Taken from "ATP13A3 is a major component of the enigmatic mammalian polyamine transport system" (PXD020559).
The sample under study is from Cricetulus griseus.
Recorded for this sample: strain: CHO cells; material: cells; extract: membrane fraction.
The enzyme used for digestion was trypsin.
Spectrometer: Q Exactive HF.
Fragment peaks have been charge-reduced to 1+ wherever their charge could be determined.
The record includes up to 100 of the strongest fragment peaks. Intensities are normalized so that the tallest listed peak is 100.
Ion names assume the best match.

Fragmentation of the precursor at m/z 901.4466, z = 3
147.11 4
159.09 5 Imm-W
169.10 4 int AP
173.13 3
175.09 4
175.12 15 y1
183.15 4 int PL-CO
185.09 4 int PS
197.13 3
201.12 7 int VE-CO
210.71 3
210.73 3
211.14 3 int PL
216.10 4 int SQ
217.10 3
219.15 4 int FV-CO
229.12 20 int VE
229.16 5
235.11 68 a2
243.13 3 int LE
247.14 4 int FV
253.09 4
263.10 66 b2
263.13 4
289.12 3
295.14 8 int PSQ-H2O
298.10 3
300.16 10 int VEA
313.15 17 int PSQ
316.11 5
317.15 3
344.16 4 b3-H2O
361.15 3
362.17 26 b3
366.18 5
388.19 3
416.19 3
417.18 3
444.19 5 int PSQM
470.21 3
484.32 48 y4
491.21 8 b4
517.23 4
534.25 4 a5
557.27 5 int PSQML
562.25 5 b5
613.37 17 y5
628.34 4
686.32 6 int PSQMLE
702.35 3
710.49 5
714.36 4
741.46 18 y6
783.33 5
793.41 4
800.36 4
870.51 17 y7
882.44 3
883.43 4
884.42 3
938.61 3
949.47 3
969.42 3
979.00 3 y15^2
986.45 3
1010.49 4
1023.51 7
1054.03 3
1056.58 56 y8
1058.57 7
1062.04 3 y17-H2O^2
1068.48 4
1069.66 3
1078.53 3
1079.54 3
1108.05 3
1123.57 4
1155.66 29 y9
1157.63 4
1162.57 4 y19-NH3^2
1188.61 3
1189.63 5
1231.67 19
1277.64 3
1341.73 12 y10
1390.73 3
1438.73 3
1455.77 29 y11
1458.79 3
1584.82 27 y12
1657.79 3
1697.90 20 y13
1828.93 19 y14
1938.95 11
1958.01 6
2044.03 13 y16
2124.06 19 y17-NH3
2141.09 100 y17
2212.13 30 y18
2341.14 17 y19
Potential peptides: {"DFVEAPSQMLENWVWEKEPLVR": "confident"}
Modifications: none
Calculated mass: 2701.3210 Da
Mass error: -1.1 ppm
Explained intensity: 78%
Cleavages seen: 18 of 21
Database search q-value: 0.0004
Precursor neutral mass: 2701.318 Da
Order not fixed by the main ion series: D1-F2, P19-V21